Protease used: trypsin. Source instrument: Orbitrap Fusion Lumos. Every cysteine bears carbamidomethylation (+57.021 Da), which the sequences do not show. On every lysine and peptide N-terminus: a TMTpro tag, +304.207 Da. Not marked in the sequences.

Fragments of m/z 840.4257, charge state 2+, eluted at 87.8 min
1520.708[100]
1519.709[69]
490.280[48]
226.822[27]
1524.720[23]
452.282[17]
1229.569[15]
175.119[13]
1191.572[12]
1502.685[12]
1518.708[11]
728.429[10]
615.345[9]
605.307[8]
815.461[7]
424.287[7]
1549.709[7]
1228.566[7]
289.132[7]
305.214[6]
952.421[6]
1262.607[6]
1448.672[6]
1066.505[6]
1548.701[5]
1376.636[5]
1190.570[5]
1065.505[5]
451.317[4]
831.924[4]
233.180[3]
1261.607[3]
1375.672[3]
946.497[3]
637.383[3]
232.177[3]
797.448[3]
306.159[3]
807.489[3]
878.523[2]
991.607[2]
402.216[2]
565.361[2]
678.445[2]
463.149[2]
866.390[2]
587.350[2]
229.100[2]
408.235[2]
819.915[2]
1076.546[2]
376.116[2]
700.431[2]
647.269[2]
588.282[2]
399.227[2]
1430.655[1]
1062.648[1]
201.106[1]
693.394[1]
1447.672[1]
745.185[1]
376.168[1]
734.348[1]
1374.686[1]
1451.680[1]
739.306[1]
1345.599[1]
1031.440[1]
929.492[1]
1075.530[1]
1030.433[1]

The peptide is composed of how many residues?
11 amino acid residues.

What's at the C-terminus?
R (arginine).

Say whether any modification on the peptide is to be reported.
No reportable modification.

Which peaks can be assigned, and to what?
| m/z | ion |
|---|---|
| 490.280 | y4 |
| 452.282 | b1 |
| 175.119 | y1 |
| 728.429 | b3 |
| 615.345 | b2 |
| 605.307 | y5 |
| 815.461 | b4 |
| 424.287 | a1 |
| 1228.566 | y10 |
| 289.132 | y2-NH3 |
| 305.214 | intact tag |
| 952.421 | y8 |
| 1066.505 | y9 M+1 |
| 1190.570 | b7 |
| 1065.505 | y9 |
| 1261.607 | b8 |
| 946.497 | b5 |
| 797.448 | b4-H2O |
| 306.159 | y2 |
| 402.216 | y3-NH3 |
| 463.149 | SMED internal |
| 587.350 | a2 |
| 376.116 | MED internal |
| 700.431 | a3 |
| 588.282 | y5-NH3 |
| 734.348 | y6 |
| 1374.686 | b9 |

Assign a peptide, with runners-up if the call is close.
FYLSMEDALMR (prob. 0.99)

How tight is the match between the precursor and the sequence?
The calculated m/z comes out at 840.4264, for an error of -0.9 ppm.

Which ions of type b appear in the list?
b1, b2, b3, b4, b5, b7, b8 and b9.

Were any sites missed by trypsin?
None.